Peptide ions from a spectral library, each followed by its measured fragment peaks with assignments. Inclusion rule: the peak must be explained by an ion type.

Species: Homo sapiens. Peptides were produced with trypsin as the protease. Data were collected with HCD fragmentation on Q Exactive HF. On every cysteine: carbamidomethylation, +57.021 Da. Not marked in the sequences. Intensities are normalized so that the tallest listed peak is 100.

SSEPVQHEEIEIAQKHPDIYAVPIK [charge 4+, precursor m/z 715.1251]
> 260.198[12%] (y2)
> 286.104[44%] (b3-18)
> 325.189[16%] (internal-PVQ)
> 357.251[85%] (y3)
> 508.295[10%] (y9(2+))
> 560.268[8%] (internal-PDIYA)
> 576.823[12%] (y10(2+))
> 720.333[16%] (internal-PVQHEE)
> 740.417[15%] (y13(2+))
> 789.388[19%] (b14(2+))
> 796.959[14%] (y14(2+))
> 819.780[11%] (y21(3+))
> 852.128[48%] (y22(3+))
> 852.464[100%] (y15-18(2+))
> 861.478[18%] (y15(2+))
> 901.504[25%] (y8-17)
> 918.531[9%] (y8)
> 982.543[13%] (y17(2+))
> 1015.589[68%] (y9)
> 1023.445[14%] (b9)
> 1047.063[8%] (y18(2+))
> 1115.609[23%] (y19(2+))
> 1152.643[21%] (y10)
> 1157.544[44%] (b20-17(2+))
Est. probability: 99%

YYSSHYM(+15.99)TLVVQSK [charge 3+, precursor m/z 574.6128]
> 129.102[63%] (y1-18)
> 130.087[14%] (y1-17)
> 136.076[100%] (Imm-Y)
> 147.113[23%] (y1)
> 173.092[4%] (y3-17(2+))
> 216.134[5%] (y2-18)
> 234.146[12%] (y2)
> 299.140[22%] (a2)
> 312.132[6%] (internal-SSH)
> 345.176[4%] (y3-17)
> 362.204[6%] (y3)
> 461.266[14%] (y4)
> 560.339[8%] (y5)
> 602.816[6%] (y10-17(2+))
> 611.319[7%] (y10(2+))
> 689.341[4%] (y12-18(2+))
> 698.346[10%] (y12(2+))
> 747.885[9%] (y13-64(2+))
> 779.883[7%] (y13(2+))
> 857.512[4%] (y8-64)
> 1020.569[6%] (y9-64)
> 1084.587[4%] (y9)
Est. probability: 99%

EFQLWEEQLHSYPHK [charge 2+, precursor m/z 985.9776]
> 136.076[41%] (Imm-Y)
> 147.113[28%] (y1)
> 159.092[18%] (Imm-W)
> 249.125[17%] (a2)
> 259.110[26%] (b2-18)
> 284.172[20%] (y2)
> 381.224[73%] (y3)
> 387.165[64%] (b3-18)
> 405.177[71%] (b3)
> 500.243[23%] (b4-18)
> 518.265[23%] (b4)
> 631.321[46%] (y5)
> 686.324[19%] (b5-18)
> 768.377[55%] (y6)
> 839.399[24%] (y13-17(2+))
> 881.459[22%] (y7)
> 1138.561[47%] (y9)
> 1185.549[19%] (b9-18)
> 1186.544[25%] (b9-17)
> 1249.594[26%] (y10-18)
> 1267.612[82%] (y10)
> 1453.692[100%] (y11)
> 1566.769[41%] (y12)
Est. probability: 99%

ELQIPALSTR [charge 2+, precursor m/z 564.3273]
> 84.045[14%] (Imm-E-18)
> 86.097[63%] (Imm-L/I)
> 101.071[29%] (Imm-Q)
> 102.056[5%] (a1)
> 112.087[1%] (Imm-R-17)
> 141.102[2%] (internal-PA-28)
> 157.134[2%] (internal-AL-28)
> 158.093[1%] (y1-17)
> 169.098[3%] (internal-PA)
> 173.129[2%] (internal-LS-28)
> 175.119[10%] (y1)
> 183.113[1%] (internal-LS-18)
> 185.129[1%] (internal-AL)
> 201.124[3%] (internal-LS)
> 214.155[5%] (internal-LQ-28)
> 215.139[13%] (a2)
> 225.123[9%] (b2-18)
> 242.150[8%] (internal-LQ)
> 243.133[6%] (b2)
> 282.182[2%] (internal-IPA)
> 322.691[8%] (y6(2+))
> 343.202[1%] (a3)
> 353.183[29%] (b3-18)
> 363.199[3%] (y3)
> 371.193[19%] (b3)
> 466.268[1%] (b4-18)
> 476.285[2%] (y4)
> 547.324[3%] (y5)
> 626.364[1%] (y6-18)
> 627.351[3%] (y6-17)
> 644.373[100%] (y6)
> 757.457[14%] (y7)
> 868.484[1%] (y8-17)
> 885.516[9%] (y8)
Est. probability: 98%